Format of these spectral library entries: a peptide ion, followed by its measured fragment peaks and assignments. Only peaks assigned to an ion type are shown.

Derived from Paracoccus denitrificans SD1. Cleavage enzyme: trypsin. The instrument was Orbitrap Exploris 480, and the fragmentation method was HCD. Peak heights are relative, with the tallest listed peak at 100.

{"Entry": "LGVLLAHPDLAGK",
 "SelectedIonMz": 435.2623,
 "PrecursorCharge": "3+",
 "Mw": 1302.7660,
 "ions": {"110.072": [48, "imm(H)"],"129.102": [73, "y1-H2O"],"130.086": [14, "y1-NH3"],"143.118": [18, "a2"],"147.113": [23, "y1"],"157.097": [25, "internal-GV"],"157.133": [17, "internal-LA-CO"],"171.113": [38, "b2"],"185.129": [11, "internal-LA"],"185.165": [20, "internal-VL-CO"],"186.123": [9, "y2-H2O"],"199.180": [33, "internal-LL-CO"],"204.134": [32, "y2"],"209.103": [18, "internal-AH"],"213.160": [15, "internal-VL"],"227.175": [19, "internal-LL"],"270.181": [55, "b3"],"275.171": [15, "y3"],"300.670": [8, "y6²⁺"],"322.187": [12, "internal-LAH"],"326.173": [8, "internal-PDL"],"369.200": [31, "y7²⁺"],"383.264": [8, "b4"],"388.256": [20, "y4"],"397.211": [8, "internal-PDLA"],"404.719": [26, "y8²⁺"],"461.261": [38, "y9²⁺"],"503.279": [8, "y5"],"517.804": [49, "y10²⁺"],"567.333": [9, "y11²⁺"],"595.848": [38, "y12²⁺"],"600.335": [100, "y6"],"719.385": [13, "y7-H2O"],"737.394": [34, "y7"],"808.431": [49, "y8"],"921.514": [23, "y9"],"1034.590": [8, "y10"]}}
Confidence: very high, 99%

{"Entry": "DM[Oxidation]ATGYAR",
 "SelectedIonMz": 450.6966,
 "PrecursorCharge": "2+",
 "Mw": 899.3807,
 "ions": {"74.061": [12, "imm(T)"],"88.040": [16, "a1"],"112.087": [3, "imm(R-NH3)"],"136.075": [3, "imm(Y)"],"175.119": [23, "y1"],"199.071": [38, "b2-CH4SO"],"229.131": [3, "y2-NH3"],"263.069": [54, "b2"],"270.109": [5, "b3-CH4SO"],"316.095": [4, "b3-H2O"],"334.107": [7, "b3"],"418.697": [21, "prec-CH4SO²⁺"],"466.240": [34, "y4"],"549.277": [4, "y5-H2O"],"567.290": [54, "y5"],"620.314": [13, "y6-H2O"],"638.325": [100, "y6"]}}
Confidence: very high, 99%

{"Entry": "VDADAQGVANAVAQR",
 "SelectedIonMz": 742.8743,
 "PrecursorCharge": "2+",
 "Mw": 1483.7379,
 "ions": {"159.077": [3, "internal-DA-CO"],"175.119": [14, "y1"],"186.088": [3, "internal-QG"],"187.071": [13, "internal-DA"],"187.107": [6, "a2"],"200.103": [9, "internal-AQ"],"215.102": [31, "b2"],"257.124": [4, "internal-AQG"],"258.108": [4, "internal-ADA"],"285.157": [2, "internal-QGV"],"286.139": [12, "b3"],"302.098": [16, "internal-DAD"],"303.177": [7, "y2"],"315.130": [4, "internal-DAQ"],"356.192": [5, "internal-AQGV"],"372.151": [3, "internal-DAQG"],"373.135": [22, "internal-DADA"],"374.214": [25, "y3"],"383.155": [5, "b4-H2O"],"386.167": [3, "internal-ADAQ"],"401.166": [19, "b4"],"444.211": [5, "a5"],"454.195": [4, "b5-H2O"],"472.203": [10, "b5"],"473.280": [10, "y4"],"544.319": [10, "y5"],"600.261": [5, "b6"],"639.271": [3, "b7-H2O"],"657.282": [7, "b7"],"658.365": [23, "y6"],"712.377": [3, "y7-NH3"],"729.399": [70, "y7"],"733.871": [3, "prec-H2O²⁺"],"756.349": [3, "b8"],"828.468": [19, "y8"],"868.459": [4, "y9-NH3"],"885.488": [100, "y9"],"996.522": [10, "y10-NH3"],"1012.467": [2, "b11"],"1013.549": [39, "y10"],"1084.581": [18, "y11"],"1199.613": [10, "y12"],"1270.650": [4, "y13"]}}
Confidence: very high, 99%